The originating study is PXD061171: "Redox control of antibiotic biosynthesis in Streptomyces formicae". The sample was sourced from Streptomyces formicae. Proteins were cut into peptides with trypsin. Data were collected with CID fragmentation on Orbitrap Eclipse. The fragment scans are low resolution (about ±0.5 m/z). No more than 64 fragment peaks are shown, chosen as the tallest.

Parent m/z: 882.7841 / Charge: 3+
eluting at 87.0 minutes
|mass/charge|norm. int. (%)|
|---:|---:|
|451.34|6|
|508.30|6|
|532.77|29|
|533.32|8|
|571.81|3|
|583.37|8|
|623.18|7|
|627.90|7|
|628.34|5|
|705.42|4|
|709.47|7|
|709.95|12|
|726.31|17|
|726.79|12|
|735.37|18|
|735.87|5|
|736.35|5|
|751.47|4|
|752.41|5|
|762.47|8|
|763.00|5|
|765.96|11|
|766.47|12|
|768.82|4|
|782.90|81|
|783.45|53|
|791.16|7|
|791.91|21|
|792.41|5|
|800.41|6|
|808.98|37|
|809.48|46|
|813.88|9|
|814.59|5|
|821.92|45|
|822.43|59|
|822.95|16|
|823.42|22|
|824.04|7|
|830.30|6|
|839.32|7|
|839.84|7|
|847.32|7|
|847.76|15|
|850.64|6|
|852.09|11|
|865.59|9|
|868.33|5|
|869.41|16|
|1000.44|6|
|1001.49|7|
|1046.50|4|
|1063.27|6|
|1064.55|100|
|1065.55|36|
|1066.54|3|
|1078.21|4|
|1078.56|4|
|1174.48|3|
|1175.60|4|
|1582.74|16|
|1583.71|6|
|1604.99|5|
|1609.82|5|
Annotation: y1 = 451.34, y2 = 508.30, y7++ = 532.77, y3 = 623.18, b10-H2O++ = 726.31, b10++ = 735.37, y4 = 751.47, b11-H2O++ = 782.90, b11++ = 791.91, b5 = 869.41, y7-H2O = 1046.50, y7 = 1064.55, y7 isotope = 1065.55, b11 = 1582.74, b11 isotope = 1583.71
Candidate peptides:
1. [TMTpro]-GASWYPWTDTIPDTQDGK[TMTpro], highly likely, 90%
Mods: a TMTpro tag on the N-terminus and a TMTpro tag on K18
Elemental formula: C108[13C]14H178N24[15N]4O37
Mass error: +1.7 ppm
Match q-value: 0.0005
Protein: SD-repeat containing protein B domain-containing protein (KY5_0206c, A0A291Q152)
Location: 415-432
Stretches of unproven order: G1-Y5, P6-T10, P12-T14